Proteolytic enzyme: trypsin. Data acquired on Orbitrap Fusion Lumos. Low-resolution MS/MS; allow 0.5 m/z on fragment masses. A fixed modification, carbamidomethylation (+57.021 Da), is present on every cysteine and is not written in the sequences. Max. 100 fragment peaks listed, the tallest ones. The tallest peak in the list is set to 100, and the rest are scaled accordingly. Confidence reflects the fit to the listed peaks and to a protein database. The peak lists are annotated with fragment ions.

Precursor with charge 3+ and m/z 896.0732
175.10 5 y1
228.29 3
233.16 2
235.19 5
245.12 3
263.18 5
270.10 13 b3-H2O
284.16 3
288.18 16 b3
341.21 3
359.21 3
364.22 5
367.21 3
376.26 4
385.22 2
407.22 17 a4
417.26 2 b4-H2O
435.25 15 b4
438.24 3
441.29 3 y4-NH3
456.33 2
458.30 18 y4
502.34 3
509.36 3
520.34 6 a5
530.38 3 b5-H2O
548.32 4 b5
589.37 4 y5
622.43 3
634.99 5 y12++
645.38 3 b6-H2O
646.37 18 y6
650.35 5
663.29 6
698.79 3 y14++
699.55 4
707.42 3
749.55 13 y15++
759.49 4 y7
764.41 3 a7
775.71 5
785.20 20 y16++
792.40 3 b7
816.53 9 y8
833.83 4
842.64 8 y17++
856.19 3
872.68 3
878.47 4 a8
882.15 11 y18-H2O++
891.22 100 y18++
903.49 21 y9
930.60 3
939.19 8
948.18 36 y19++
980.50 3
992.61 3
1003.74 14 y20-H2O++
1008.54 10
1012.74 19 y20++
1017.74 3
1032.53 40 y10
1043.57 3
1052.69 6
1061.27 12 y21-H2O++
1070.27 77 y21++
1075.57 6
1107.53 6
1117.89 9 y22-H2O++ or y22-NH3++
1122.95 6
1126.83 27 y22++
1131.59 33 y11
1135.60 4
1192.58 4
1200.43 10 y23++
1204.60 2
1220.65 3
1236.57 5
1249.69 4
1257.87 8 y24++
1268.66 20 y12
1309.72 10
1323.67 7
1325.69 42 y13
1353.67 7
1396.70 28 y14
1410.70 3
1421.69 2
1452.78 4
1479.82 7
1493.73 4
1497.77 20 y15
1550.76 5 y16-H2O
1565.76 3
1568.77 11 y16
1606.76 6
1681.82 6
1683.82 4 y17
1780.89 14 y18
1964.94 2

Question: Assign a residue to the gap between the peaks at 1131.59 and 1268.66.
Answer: Here the gap is 137.07, a match for histidine (H) with its residue mass of 137.06.

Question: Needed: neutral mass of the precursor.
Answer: From (m/z − 1.00728) × 3 we get 2685.198 Da.

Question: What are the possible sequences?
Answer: ATDFIDENPDATAGHVESGIGMPADR
Conf.: confident
Alternatives: none close

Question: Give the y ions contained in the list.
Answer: y1, y4, y5, y6, y7, y8, y9, y10, y11, y12, y13, y14, y15, y16, y17, y18, y19, y20, y21, y22, y23 and y24.

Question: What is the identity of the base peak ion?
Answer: The identity of the m/z 891.22 peak is y18++: the last 18 residues (PDATAGHVESGIGMPADR), charge 2+.

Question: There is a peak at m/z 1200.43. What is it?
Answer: The peak at m/z 1200.43 comes from y23++, that is, the last 23 residues (FIDENPDATAGHVESGIGMPADR), charge 2+.

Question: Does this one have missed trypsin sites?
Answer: No, none.